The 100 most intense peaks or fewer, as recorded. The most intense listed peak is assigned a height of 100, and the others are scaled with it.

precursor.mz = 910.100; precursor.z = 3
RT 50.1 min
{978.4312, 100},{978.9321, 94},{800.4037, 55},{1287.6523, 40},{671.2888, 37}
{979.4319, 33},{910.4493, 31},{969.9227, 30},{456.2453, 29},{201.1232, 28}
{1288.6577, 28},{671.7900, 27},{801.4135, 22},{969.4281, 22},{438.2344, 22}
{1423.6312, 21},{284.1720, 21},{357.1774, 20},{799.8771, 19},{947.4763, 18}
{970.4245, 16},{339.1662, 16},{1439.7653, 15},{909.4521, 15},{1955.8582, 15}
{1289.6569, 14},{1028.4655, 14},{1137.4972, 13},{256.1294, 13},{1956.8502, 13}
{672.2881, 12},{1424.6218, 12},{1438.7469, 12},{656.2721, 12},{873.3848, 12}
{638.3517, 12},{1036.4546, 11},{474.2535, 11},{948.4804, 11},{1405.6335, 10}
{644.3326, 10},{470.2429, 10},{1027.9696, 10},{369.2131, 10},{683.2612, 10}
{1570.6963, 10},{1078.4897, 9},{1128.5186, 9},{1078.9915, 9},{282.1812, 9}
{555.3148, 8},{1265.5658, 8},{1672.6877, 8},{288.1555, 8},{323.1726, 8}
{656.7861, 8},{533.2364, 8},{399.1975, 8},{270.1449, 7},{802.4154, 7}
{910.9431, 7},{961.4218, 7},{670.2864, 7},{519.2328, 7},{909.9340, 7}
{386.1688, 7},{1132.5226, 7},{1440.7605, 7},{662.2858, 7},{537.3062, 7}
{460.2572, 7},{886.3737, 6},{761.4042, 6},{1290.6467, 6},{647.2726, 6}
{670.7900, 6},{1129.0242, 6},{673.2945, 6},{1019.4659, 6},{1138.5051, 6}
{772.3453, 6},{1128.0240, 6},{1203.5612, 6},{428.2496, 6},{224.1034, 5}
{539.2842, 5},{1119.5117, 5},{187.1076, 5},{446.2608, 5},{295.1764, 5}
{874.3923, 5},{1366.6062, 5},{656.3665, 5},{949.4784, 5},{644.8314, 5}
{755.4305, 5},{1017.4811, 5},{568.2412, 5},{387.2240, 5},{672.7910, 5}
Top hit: SLSSVVTVPSSNFGTQTYTC(cam)NVDHK, very strong
Modified residues: carbamidomethylation on C20; Monoisotopic mass: 2727.2810 Da; Cleavages seen: 16 of 24; Protein match: Immunoglobulin heavy constant gamma 2 (IGHG2, P01859); Position in protein: 64-88; Organism: Homo sapiens; Measured neutral mass: 2727.278 Da; Order not fixed by the main ion series: S1-L2, S4-V5, P9-N12, C20-V22, H24-K25
Peak annotations: 187.1076 = int SV; 201.1232 = b2; 270.1449 = b3-H2O; 284.1720 = y2; 288.1555 = b3; 357.1774 = b4-H2O; 386.1688 = int PSSN; 387.2240 = int LSSV; 399.1975 = y3; 446.2608 = a5; 456.2453 = b5-H2O; 474.2535 = b5; 533.2364 = int PSSNF; 555.3148 = b6-H2O; 656.3665 = b7-H2O; 755.4305 = b8-H2O; 772.3453 = y6; 873.3848 = y7; 874.3923 = y7 iso1; 969.4281 = y17-H2O^2; 969.9227 = y17-NH3^2; 970.4245 = y17-NH3^2 iso1; 978.4312 = y17^2; 978.9321 = y17^2 iso1; 979.4319 = y17^2 iso2; 1027.9696 = y18^2; 1028.4655 = y18^2 iso1; 1036.4546 = y8; 1078.4897 = y19^2; 1078.9915 = y19^2 iso1; 1119.5117 = y20-NH3^2; 1128.0240 = y20^2; 1128.5186 = y20^2 iso1; 1129.0242 = y20^2 iso2; 1137.4972 = y9; 1138.5051 = y9 iso1; 1265.5658 = y10; 1287.6523 = b13-H2O; 1288.6577 = b13-H2O iso1; 1289.6569 = b13-H2O iso2; 1366.6062 = y11; 1423.6312 = y12; 1570.6963 = y13; 1955.8582 = y17; 1956.8502 = y17 iso1

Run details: The sample analysed here came from Homo sapiens. Experimental condition: material: serum antibodies; extract: desmoglein affinity-purified (bound) fraction; method: LC-MS/MS, Q Exactive Plus. Fragmentation mode: HCD.